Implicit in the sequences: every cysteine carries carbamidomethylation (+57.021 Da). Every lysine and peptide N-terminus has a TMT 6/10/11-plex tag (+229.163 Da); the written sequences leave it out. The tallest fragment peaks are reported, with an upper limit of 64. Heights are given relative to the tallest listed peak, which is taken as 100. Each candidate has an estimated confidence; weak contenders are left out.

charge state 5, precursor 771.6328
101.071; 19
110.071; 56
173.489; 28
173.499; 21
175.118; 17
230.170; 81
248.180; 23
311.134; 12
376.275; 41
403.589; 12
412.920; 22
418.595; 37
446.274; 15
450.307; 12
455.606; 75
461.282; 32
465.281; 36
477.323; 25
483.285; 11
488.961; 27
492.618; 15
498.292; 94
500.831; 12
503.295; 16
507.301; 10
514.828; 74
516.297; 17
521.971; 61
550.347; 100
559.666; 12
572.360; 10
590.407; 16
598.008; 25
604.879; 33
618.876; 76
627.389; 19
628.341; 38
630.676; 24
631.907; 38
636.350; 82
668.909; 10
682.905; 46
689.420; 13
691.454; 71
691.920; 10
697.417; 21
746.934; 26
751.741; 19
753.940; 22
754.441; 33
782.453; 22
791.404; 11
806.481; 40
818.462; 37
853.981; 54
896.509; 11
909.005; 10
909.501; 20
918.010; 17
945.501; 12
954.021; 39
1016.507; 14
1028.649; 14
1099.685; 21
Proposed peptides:
* KALQEAHQQALDDLQAEEDKVN[Deamidated]TLTK (near certain, 99%)
Modifications: deamidation on N22; Chemical formula: C156[13C]16H285N39[15N]4O55; Calculated mass: 3853.1244 Da; Precursor mass error: +0.8 ppm; Neutral mass: 3853.128 Da
Peaks accounted for: 550.347 = b6++; 498.292 = b9+++; 636.350 = b13+++; 230.170 = intact tag; 618.876 = b7++; 455.606 = b8+++; 514.828 = b5++; 691.454 = y4+; 521.971 = b10+++; 110.071 = immonium H; 853.981 = y11++; 682.905 = b8++; 376.275 = y1+; 806.481 = y5+; 954.021 = b13++; 631.907 = y7++; 818.462 = y10++; 754.441 = y9++ M+1; 746.934 = b9++; 598.008 = b12+++; 477.323 = y2+; 412.920 = b7+++; 782.453 = b10++; 753.940 = y9++; 1099.685 = b6+; 909.501 = y12-NH3++; 101.071 = immonium Q; 918.010 = y12++; 590.407 = y3+; 1028.649 = b5+; 689.420 = y8++; 559.666 = b11+++; 945.501 = b13-NH3++; 450.307 = b4++; 896.509 = b12++; 909.005 = y12-H2O++; 572.360 = internal DKV

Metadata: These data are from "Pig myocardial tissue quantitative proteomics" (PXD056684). Sample source (organism): Sus scrofa domesticus. Recorded for this sample: strain: Large White; material: myocardial tissue. Cleaved with trypsin. Acquisition: HCD on Orbitrap Fusion.